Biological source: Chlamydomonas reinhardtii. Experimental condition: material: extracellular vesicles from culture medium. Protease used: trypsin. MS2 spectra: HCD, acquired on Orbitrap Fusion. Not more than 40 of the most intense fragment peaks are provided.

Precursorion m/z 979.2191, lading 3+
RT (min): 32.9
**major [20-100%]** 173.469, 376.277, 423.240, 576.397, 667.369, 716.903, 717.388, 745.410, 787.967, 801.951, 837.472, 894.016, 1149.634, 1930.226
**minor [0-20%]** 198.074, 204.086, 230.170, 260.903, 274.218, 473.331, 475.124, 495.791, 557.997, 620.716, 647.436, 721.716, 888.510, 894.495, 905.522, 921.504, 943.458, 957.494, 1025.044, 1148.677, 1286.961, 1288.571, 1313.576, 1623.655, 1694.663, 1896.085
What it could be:
1. [TMT6plex]-LK[TMT6plex]ESC[Carbamidomethyl]EQVGIALPFEEASLK[TMT6plex] (confidence 99%)
Molecular formula: C123[13C]12H222N27[15N]3O39S
Precursor error: +0.3 ppm
Intensity explained: 52%
Cleavages seen: 10 of 19
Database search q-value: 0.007
Taxon: Chlamydomonas reinhardtii
Neutral mass: 2934.635 Da
Ion assignments:
837.472,b11++
1149.634,y8+
745.410,b9++
376.277,y1+
801.951,b10++
716.903,b8++
667.369,b7++
894.016,b12++
576.397,y3+
888.510,y6-NH3+
905.522,y6+
230.170,whole tag
647.436,y4+
921.504,y15-H2O++